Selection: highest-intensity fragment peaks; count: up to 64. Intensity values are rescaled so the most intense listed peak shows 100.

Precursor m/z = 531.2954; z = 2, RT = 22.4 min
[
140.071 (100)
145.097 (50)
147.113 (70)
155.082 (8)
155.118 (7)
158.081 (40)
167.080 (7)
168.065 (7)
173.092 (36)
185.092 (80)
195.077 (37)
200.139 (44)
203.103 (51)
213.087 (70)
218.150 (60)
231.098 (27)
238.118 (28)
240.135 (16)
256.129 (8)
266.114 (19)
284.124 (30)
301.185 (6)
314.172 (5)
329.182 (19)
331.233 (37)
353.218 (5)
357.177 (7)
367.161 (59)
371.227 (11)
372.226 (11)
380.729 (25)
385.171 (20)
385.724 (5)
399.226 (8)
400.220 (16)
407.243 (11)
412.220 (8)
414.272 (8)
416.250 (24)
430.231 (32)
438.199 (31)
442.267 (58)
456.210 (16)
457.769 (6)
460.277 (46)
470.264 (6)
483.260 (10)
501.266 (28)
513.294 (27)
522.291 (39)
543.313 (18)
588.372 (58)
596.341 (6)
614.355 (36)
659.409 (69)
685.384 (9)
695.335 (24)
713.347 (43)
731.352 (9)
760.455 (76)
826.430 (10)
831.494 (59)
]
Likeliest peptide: ETATAKEIAK
Reliability: almost certain
Modifications: none; Formula: C45H80N12O17; Calculated mass: 1060.5764 Da; Matched intensity: 64%; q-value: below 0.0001; Precursor neutral mass: 1060.576 Da
Fragment annotation:
- 145.097: int. TA-CO
- 147.113: y1
- 155.082: int. TA-H2O
- 173.092: int. TA
- 200.139: y2-H2O
- 203.103: a2
- 213.087: b2-H2O
- 218.150: y2
- 231.098: b2
- 284.124: b3-H2O
- 301.185: int. TAK
- 314.172: int. EIA
- 329.182: int. AKE
- 331.233: y3
- 353.218: int. KEI-H2O
- 357.177: b7-H2O++
- 371.227: int. KEI
- 372.226: int. ATAK
- 380.729: y7++
- 385.171: b4-H2O
- 407.243: y8-H2O++
- 416.250: y8++
- 430.231: int. TAKE
- 442.267: y4-H2O
- 456.210: b5-H2O
- 457.769: y9-H2O++
- 460.277: y4
- 522.291: p-H2O++
- 588.372: y5
- 659.409: y6
- 713.347: b7-H2O
- 731.352: b7
- 760.455: y7
- 826.430: b8-H2O
- 831.494: y8

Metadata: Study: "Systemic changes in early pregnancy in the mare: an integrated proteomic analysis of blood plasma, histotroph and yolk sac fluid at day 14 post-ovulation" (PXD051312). The specimen is from Equus caballus. The study examines systemic proteome changes in early equine pregnancy by comparing blood plasma from pregnant and non-pregnant Thoroughbred mares at day 14 after ovulation. Plasma results were aligned with proteomes of uterine fluid (histotroph) and conceptus yolk sac fluid from 14-day pregnant mares. The digestion used trypsin. Which fragmentation method? HCD.